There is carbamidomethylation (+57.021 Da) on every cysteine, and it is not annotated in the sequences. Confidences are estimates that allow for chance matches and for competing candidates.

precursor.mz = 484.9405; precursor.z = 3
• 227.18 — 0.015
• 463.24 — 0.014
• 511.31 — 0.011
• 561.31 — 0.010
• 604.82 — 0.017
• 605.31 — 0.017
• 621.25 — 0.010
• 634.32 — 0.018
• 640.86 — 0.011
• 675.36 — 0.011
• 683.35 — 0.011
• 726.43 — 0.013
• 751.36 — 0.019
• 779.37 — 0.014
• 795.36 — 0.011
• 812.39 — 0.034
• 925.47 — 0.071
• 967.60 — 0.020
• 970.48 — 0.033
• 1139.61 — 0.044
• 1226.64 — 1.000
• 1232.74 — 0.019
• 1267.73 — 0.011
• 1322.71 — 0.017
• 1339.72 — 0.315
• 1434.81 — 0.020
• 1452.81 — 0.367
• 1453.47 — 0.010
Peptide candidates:
1) IISK(+86.04)IENHEGVK (prob. 0.90)
Modified residues: hydroxyisobutyrylation on K4
Error: +0.9 ppm
Bond coverage: 6 of 11
From protein: Pyruvate kinase PKLR (Pklr, P53657)
Protein positions: 310-321
Organism: Mus musculus
Order taken from the database: N7-K12
Fragment matches: y10+ 1226.64, parent+ 1452.81, y11+ 1339.72, y8+ 925.47, y9+ 1139.61, y7+ 812.39, y10-NH3++ 605.31, y10-H2O++ 604.82, b2+ 227.18, y8++ 463.24, y7-NH3+ 795.36, b4-NH3+ 511.31, y6+ 683.35, y9-H2O++ 561.31

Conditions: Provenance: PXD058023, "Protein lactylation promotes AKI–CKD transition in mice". Sample source (organism): Mus musculus. Sample conditions: material: kidney. The digest was prepared with trypsin. Measured on timsTOF Pro. The peak lists were processed by MaxQuant, which moves fragments of known charge to their 1+ m/z.